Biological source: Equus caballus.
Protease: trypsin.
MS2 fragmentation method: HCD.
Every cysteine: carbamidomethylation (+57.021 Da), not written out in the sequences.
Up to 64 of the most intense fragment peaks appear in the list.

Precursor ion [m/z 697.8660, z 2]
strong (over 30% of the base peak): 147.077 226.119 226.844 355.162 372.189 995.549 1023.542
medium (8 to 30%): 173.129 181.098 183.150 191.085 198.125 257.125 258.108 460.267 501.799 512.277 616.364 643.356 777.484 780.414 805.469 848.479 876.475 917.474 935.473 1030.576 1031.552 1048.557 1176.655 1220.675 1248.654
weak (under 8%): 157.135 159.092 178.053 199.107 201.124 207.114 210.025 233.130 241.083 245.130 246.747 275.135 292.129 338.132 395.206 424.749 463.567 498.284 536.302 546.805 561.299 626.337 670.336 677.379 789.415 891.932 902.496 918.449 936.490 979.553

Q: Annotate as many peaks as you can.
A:
  147.077 y1 +Q
  275.135 y2 +Q
  372.189 y3 +P
  935.473 y7
  1048.557 y8 +I
  1176.655 y9 +K
  616.364 b5
  876.475 b7 +PY
  1023.542 b8 +F
  512.277 b8^2
  1248.654 b10 +PQ
  257.125 y2-H2O
  258.108 y2-NH3
  355.162 y3-NH3
  918.449 y7-NH3
  191.085 a2
  848.479 a7
  995.549 a8

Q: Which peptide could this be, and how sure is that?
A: SMKIRPYFPQQ - very high

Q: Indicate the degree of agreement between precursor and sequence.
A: The error is -0.1 ppm relative to the theoretical m/z of 697.8661.

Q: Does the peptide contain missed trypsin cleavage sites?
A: 1: after K3.

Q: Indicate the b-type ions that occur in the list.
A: b5, b7, b8 and b10.